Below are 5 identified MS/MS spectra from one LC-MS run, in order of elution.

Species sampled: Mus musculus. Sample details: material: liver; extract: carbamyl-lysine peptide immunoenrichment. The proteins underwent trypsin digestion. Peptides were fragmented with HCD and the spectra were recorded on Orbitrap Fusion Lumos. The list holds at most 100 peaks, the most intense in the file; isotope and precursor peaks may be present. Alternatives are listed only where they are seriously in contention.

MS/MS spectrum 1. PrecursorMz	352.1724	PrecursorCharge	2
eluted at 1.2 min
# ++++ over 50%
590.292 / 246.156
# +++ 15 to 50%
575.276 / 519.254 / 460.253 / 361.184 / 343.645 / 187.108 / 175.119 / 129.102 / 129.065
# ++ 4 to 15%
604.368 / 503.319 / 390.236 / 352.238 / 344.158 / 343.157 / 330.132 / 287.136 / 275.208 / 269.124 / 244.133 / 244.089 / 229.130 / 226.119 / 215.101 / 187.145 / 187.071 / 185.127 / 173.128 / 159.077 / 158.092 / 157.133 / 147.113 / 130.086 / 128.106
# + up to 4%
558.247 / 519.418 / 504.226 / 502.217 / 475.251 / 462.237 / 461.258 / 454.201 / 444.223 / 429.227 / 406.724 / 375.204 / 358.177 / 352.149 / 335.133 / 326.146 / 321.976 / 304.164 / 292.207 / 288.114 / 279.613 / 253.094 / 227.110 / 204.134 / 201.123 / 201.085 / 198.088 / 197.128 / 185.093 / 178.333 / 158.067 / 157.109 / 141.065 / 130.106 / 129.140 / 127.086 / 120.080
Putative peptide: GADVDAR
Chance of being right: 95%
Not ruled out: none found
PTMs: none | Mass error: +0.8 ppm | Explained intensity: 48% | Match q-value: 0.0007 | Taxon: Mus musculus
Ion assignments: 129.07 -> b2, 157.11 -> y1-18, 158.09 -> y1-17, 159.08 -> int(AD-28), 175.12 -> y1, 187.07 -> int(AD), 187.11 -> int(DV-28), 215.10 -> int(DV), 229.13 -> y2-17, 244.09 -> b3, 246.16 -> y2, 343.16 -> b4, 361.18 -> y3, 460.25 -> y4, 461.26 -> y4 13C, 558.25 -> y5-17, 575.28 -> y5

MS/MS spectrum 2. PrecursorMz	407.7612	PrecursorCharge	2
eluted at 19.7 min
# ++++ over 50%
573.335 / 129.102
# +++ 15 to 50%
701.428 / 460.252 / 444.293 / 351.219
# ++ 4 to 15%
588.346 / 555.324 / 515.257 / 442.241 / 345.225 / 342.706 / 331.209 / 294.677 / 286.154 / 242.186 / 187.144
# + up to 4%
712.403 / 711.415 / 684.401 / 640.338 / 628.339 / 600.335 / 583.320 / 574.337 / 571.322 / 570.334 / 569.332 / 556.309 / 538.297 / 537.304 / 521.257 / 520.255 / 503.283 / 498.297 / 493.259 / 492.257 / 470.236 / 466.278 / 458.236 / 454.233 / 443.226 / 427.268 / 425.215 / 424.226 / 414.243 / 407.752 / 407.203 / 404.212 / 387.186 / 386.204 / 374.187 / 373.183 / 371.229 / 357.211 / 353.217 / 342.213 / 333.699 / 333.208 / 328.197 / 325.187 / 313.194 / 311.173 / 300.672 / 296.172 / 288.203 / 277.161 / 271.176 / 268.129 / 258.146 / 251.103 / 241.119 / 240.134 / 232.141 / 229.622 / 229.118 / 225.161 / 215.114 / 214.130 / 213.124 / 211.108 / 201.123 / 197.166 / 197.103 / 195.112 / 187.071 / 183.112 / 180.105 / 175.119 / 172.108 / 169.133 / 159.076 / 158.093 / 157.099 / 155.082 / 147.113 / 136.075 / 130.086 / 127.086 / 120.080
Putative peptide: LKEVGRI
Chance of being right: 98%
Not ruled out: none found
PTMs: none | Mass error: +0.7 ppm | Explained intensity: 69% | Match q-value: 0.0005 | Taxon: Mus musculus
Ion assignments: 129.10 -> int(VG-28), 157.10 -> int(VG), 201.12 -> int(EV-28), 211.11 -> int(EV-18), 214.13 -> int(GR), 225.16 -> b2-17, 229.12 -> int(EV), 240.13 -> int(KE-18), 242.19 -> b2, 258.15 -> int(KE), 271.18 -> y2-17, 288.20 -> y2, 328.20 -> y3-17, 333.21 -> b6-18^2+, 333.70 -> b6-17^2+, 342.21 -> b6^2+, 342.71 -> y6-17^2+, 345.23 -> y3, 351.22 -> y6^2+, 353.22 -> b3-18, 357.21 -> int(KEV), 371.23 -> b3, 427.27 -> y4-17, 442.24 -> int(EVGR), 444.29 -> y4, 555.32 -> y5-18, 556.31 -> y5-17, 573.34 -> y5, 574.34 -> y5 13C, 684.40 -> y6-17, 701.43 -> y6
Further peaks fit a co-eluting peptide: DALGPEGR (2+), giving 175.12 -> y1, 187.07 -> b2, 232.14 -> y2, 454.23 -> b5, 458.24 -> y4, 515.26 -> y5, 628.34 -> y6

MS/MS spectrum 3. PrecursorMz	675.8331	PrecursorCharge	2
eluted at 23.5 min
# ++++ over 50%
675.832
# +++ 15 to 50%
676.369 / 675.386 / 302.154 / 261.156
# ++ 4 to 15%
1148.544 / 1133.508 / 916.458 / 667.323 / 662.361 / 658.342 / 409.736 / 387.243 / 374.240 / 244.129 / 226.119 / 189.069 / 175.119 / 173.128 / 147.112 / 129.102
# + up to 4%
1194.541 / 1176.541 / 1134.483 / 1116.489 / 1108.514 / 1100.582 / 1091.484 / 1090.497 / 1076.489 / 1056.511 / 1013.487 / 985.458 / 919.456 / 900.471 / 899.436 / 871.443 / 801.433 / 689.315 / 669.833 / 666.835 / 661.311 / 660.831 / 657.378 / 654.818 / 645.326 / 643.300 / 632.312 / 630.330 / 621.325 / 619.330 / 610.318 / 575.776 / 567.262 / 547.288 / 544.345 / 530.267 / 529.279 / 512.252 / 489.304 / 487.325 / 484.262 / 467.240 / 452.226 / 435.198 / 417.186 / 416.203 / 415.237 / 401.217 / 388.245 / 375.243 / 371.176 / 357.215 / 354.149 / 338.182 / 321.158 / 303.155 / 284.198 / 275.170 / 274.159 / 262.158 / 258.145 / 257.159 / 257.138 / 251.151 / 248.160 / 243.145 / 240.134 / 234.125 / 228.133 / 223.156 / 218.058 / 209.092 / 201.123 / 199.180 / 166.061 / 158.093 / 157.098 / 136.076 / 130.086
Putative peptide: SIGC[Carbamidomethyl]DRPINYR
Chance of being right: 99%
Not ruled out: none found
PTMs: carbamidomethylation on C4 | Mass error: +0.5 ppm | Explained intensity: 42% | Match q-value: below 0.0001 | Taxon: Mus musculus
Ion assignments: 136.08 -> imm(Y), 158.09 -> y1-17, 173.13 -> a2, 175.12 -> y1, 201.12 -> b2, 240.13 -> b3-18, 258.15 -> b3, 321.16 -> y2-17, 338.18 -> y2, 401.22 -> y6-17^2+, 409.74 -> y6^2+, 435.20 -> y3-17, 452.23 -> y3, 567.26 -> y9-17^2+, 575.78 -> y9^2+, 632.31 -> y10^2+, 645.33 -> y5-17, 662.36 -> y5, 666.84 -> precursor-18^2+, 667.32 -> precursor-17^2+, 675.83 -> precursor^2+, 801.43 -> y6-17, 871.44 -> a8, 899.44 -> b8, 916.46 -> y7-17, 1013.49 -> b9, 1076.49 -> y8-17, 1133.51 -> y9-17, 1176.54 -> b10

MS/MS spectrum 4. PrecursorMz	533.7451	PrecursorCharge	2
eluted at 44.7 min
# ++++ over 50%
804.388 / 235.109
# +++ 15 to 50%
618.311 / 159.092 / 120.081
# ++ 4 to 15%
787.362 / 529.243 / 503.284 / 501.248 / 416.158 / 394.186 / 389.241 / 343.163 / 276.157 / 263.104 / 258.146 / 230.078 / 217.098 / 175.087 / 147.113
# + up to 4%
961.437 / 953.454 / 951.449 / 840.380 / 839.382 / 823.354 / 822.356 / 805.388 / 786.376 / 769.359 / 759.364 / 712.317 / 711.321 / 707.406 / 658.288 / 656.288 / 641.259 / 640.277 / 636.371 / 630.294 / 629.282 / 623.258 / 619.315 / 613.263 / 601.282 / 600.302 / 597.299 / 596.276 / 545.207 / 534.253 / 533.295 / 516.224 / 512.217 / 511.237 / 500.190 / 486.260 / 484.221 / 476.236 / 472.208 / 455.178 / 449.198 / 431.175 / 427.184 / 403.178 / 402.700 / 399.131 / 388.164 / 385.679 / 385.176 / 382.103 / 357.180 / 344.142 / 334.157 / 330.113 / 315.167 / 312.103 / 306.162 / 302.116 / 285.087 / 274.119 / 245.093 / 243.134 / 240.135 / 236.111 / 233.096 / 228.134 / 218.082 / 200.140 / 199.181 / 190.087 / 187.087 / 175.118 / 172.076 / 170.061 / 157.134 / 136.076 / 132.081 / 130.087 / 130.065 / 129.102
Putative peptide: DFWDNLEK
Chance of being right: 99%
Not ruled out: none found
PTMs: none | Mass error: -1.0 ppm | Explained intensity: 81% | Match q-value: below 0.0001 | Taxon: Mus musculus
Ion assignments: 120.08 -> imm(F), 129.10 -> y1-18, 130.09 -> y1-17, 147.11 -> y1, 159.09 -> imm(W), 200.14 -> int(NL-28), 228.13 -> int(NL), 230.08 -> int(DN), 235.11 -> a2, 236.11 -> a2 13C, 243.13 -> int(LE), 245.09 -> b2-18, 258.15 -> y2-18, 263.10 -> b2, 274.12 -> int(WD-28), 276.16 -> y2, 302.12 -> int(WD), 306.16 -> int(FW-28), 334.16 -> int(FW), 343.16 -> int(DNL), 357.18 -> int(NLE), 389.24 -> y3, 394.19 -> y6-17^2+, 402.70 -> y6^2+, 416.16 -> int(WDN), 431.18 -> b3-18, 472.21 -> int(DNLE), 476.24 -> y7^2+, 486.26 -> y4-17, 503.28 -> y4, 529.24 -> int(WDNL), 600.30 -> y5-18, 601.28 -> y5-17, 618.31 -> y5, 619.32 -> y5 13C, 786.38 -> y6-18, 787.36 -> y6-17, 804.39 -> y6, 805.39 -> y6 13C

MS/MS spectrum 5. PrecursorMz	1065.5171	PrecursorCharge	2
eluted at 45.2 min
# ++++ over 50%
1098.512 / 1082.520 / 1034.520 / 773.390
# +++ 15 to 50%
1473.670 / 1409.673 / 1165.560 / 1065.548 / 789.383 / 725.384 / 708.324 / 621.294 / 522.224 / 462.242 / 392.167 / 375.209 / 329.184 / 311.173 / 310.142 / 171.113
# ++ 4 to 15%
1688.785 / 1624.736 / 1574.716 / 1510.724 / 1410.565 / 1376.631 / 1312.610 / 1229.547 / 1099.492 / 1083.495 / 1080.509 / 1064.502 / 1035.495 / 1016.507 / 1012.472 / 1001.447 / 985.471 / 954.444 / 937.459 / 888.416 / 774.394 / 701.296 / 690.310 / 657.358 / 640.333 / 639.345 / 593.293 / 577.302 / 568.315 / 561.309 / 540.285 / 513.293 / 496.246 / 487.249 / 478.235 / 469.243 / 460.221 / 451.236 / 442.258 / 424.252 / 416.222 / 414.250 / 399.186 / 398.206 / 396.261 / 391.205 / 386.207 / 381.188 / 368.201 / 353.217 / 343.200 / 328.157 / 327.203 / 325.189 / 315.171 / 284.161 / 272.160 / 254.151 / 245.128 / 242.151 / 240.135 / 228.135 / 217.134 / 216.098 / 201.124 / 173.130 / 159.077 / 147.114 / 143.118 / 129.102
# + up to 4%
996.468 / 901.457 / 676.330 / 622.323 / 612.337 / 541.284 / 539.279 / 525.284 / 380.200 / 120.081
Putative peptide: AVASLNTPFM[Oxidation]PPDPDVSPMK
Chance of being right: 98%
Not ruled out: none found
PTMs: oxidation on M10 | Mass error: +1.1 ppm | Explained intensity: 54% | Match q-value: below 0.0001 | Taxon: Mus musculus
Ion assignments: 120.08 -> imm(F), 129.10 -> y1-18, 143.12 -> a2, 147.11 -> y1, 171.11 -> b2, 242.15 -> b3, 254.15 -> int(ASL-18), 272.16 -> int(ASL), 284.16 -> int(VSP), 310.14 -> int(PPD), 311.17 -> b4-18, 329.18 -> b4, 375.21 -> y3, 386.21 -> int(ASLN), 392.17 -> int(PFM[Oxidation]), 399.19 -> int(PDVS), 424.25 -> b5-18, 460.22 -> int(NTPF), 462.24 -> y4, 496.25 -> int(PDVSP), 522.22 -> int(PPDPD), 539.28 -> b6-17, 561.31 -> y5, 621.29 -> int(PPDPDV), 639.35 -> b7-18, 640.33 -> b7-17, 657.36 -> b7, 676.33 -> y6, 701.30 -> int(PFM[Oxidation]PPD), 773.39 -> y7, 774.39 -> y7 13C, 888.42 -> y8, 985.47 -> y9, 1082.52 -> y10, 1165.56 -> y11-64, 1229.55 -> y11, 1376.63 -> y12, 1409.67 -> y13-64, 1473.67 -> y13, 1510.72 -> y14-64, 1574.72 -> y14, 1688.79 -> y15